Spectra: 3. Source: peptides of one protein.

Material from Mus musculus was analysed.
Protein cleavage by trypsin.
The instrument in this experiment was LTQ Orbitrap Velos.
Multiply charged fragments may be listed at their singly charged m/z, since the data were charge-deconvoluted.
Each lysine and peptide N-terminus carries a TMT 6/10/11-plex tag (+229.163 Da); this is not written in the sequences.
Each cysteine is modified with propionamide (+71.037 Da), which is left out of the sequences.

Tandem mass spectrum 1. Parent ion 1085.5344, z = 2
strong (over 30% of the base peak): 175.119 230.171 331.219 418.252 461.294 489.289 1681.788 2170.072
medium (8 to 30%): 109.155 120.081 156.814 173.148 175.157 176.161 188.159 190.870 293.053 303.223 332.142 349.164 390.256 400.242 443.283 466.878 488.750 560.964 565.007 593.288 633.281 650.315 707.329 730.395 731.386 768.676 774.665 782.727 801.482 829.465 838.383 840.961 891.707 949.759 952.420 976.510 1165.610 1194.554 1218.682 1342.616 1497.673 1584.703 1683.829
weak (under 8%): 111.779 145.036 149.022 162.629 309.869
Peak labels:
m/z 418.252: b2
m/z 1681.788: y15
m/z 230.171: intact tag
m/z 2170.072: precursor
m/z 489.289: b3
m/z 461.294: a3
m/z 331.219: b1
m/z 175.119: y1
m/z 390.256: a2
m/z 829.465: b7
m/z 730.395: b6
m/z 952.420: y8
m/z 707.329: y6
m/z 303.223: a1
m/z 332.142: y2-NH3
m/z 1194.554: y10
m/z 593.288: y4
m/z 120.081: immonium F
m/z 349.164: y2
m/z 633.281: y5-NH3
m/z 650.315: y5
m/z 838.383: y7
m/z 400.242: b2-H2O
Peptide: TSAPSGVFLENMGGPFCR
Confidence in the match: 99%
Not ruled out: none in contention

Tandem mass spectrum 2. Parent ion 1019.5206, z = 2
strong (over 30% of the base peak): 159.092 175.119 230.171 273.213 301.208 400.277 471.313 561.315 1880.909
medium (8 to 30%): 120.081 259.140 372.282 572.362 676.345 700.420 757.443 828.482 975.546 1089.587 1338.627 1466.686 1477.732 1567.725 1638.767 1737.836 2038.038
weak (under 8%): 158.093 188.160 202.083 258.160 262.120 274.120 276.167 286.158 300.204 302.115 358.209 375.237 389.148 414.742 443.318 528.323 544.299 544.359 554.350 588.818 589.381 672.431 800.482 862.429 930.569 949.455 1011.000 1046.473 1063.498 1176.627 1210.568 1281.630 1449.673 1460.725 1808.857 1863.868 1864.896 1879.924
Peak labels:
m/z 561.315: y4
m/z 301.208: b1
m/z 230.171: intact tag
m/z 400.277: b2
m/z 471.313: b3
m/z 175.119: y1
m/z 273.213: a1
m/z 159.092: immonium W
m/z 2038.038: precursor
m/z 372.282: a2
m/z 1638.767: y14
m/z 828.482: b7
m/z 1338.627: y11
m/z 572.362: b4
m/z 1567.725: y13
m/z 757.443: b6
m/z 700.420: b5
m/z 1477.732: b12
m/z 259.140: y2-NH3
m/z 1466.686: y12
m/z 1737.836: y15
m/z 975.546: b8
m/z 120.081: immonium F
m/z 1089.587: b9
m/z 676.345: y5
m/z 276.167: y2
m/z 1063.498: y8
m/z 1210.568: y9
m/z 302.115: internal-WD
m/z 949.455: y7
m/z 443.318: a3
m/z 258.160: internal-WV-CO
m/z 375.237: y3
m/z 1046.473: y8-NH3
m/z 158.093: y1-NH3
m/z 389.148: internal-SWD
m/z 1176.627: b10
m/z 862.429: y6
m/z 274.120: internal-SW
m/z 286.158: internal-WV
m/z 262.120: internal-FN
m/z 554.350: b4-H2O
m/z 800.482: a7
m/z 202.083: internal-NS
m/z 358.209: y3-NH3
Peptide: AVATQGAFNSWDWVTR
Confidence in the match: 99%
Not ruled out: none in contention

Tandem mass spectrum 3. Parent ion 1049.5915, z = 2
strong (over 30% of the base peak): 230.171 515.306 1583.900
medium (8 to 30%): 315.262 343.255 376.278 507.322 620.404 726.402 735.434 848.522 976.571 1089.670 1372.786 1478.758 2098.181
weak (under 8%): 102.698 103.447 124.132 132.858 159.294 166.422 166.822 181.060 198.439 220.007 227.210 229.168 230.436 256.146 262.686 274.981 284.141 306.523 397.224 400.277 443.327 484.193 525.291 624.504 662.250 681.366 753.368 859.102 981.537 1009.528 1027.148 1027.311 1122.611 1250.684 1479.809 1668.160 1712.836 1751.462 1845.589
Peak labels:
m/z 515.306: b3
m/z 230.171: intact tag
m/z 1583.900: y11
m/z 1372.786: y9
m/z 620.404: y3
m/z 2098.181: precursor
m/z 726.402: b5
m/z 976.571: y6
m/z 376.278: y1
m/z 735.434: y4
m/z 315.262: a1
m/z 507.322: y2
m/z 1089.670: y7
m/z 848.522: y5
m/z 343.255: b1
m/z 1478.758: b11
m/z 1009.528: b7
m/z 284.141: internal-PW
m/z 981.537: a7
m/z 400.277: b2
m/z 1122.611: b8
m/z 1250.684: b9
m/z 256.146: internal-PW-CO
m/z 397.224: internal-PWL
Peptide: IGDPNPWLQIDLMK
Confidence in the match: 99%
Not ruled out: none in contention

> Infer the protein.
Contactin-associated protein 1 (Cntnap1, O54991).

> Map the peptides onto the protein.
IGDPNPWLQIDLMK (66-79), AVATQGAFNSWDWVTR (85-100), TSAPSGVFLENMGGPFCR (816-833).

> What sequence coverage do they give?
48 out of 1385 residues (3%).